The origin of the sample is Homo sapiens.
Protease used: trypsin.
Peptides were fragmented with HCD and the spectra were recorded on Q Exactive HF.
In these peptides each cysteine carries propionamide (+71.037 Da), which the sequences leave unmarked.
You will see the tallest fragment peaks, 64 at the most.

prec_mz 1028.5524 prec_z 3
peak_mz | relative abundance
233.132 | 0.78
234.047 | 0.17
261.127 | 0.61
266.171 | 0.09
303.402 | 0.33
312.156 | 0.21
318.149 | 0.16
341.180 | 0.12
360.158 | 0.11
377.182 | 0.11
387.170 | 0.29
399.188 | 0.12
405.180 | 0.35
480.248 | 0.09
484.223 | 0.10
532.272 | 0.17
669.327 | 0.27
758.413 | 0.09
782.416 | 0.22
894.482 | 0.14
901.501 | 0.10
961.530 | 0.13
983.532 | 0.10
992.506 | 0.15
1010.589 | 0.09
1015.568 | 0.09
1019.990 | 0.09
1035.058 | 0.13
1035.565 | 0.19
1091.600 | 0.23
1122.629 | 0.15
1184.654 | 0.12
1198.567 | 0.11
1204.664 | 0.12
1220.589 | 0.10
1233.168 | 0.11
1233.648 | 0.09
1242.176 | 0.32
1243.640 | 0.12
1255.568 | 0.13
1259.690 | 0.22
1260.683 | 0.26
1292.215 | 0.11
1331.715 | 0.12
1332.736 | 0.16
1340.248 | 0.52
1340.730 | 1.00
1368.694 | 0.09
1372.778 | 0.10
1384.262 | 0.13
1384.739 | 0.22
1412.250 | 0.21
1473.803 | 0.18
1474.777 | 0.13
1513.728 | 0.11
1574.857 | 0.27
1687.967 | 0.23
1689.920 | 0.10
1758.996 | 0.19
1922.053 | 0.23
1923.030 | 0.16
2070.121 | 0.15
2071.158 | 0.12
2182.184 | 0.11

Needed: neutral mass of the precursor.
With 1.00728 as the proton mass, (m/z − 1.00728) × 3 = 3082.635 Da.

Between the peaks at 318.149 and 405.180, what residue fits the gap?
Gap: 87.031 | Match: serine (S) | Residue mass: 87.032

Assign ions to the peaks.
- 1340.730: b24^2
- 233.132: a2
- 261.127: b2
- 1340.248: y24^2
- 405.180: b4
- 1242.176: y22^2
- 387.170: b4-H2O
- 1574.857: y14
- 669.327: y6
- 1260.683: y11 13C
- 1091.600: y19^2
- 1687.967: y15
- 1922.053: y17
- 782.416: y7
- 1259.690: y11
- 1412.250: y26^2
- 312.156: internal PVD
- 1035.565: y18^2 13C
- 1758.996: y16
- 1473.803: y13
- 532.272: y5
- 318.149: b3
- 1122.629: y10
- 1035.058: y18^2
- 961.530: y17^2
- 341.180: b4-CH4SO
- 1331.715: b24-H2O^2
- 1184.654: y21^2
- 399.188: internal SPVD
- 1233.168: y22-H2O^2
- 2182.184: y19
- 1372.778: y12
- 484.223: b5-H2O
- 1233.648: y22-NH3^2

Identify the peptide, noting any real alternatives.
M[+15.9949]LGSPVDSVLFYAITTLHNLLLHQEGAK - confident, 99%

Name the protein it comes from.
Catenin beta-1 (CTNNB1, P35222), residues 243 to 270.

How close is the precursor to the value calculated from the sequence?
Expected m/z 1028.5460; deviation +6.2 ppm.

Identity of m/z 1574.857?
The ion observed at m/z 1574.857 is y14. It represents the last 14 residues (TTLHNLLLHQEGAK), charge 1+.

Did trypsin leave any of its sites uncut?
No site was missed.